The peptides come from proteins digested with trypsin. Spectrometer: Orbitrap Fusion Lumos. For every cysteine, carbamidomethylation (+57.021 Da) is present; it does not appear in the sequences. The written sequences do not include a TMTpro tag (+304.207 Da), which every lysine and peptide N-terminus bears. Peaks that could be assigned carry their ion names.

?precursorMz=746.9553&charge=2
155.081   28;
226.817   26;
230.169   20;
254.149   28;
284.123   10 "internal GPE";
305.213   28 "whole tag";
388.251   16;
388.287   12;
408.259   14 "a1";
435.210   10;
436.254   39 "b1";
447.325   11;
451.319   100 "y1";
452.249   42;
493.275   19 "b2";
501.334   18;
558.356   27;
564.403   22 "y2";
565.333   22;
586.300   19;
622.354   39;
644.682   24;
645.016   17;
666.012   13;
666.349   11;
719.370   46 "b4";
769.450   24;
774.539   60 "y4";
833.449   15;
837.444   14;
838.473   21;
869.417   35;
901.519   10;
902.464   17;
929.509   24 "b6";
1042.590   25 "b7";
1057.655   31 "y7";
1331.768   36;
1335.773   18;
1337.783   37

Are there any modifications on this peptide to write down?
None.

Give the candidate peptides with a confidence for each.
MGPEPIIK
Assignment confidence: 0.99
Not ruled out: nothing close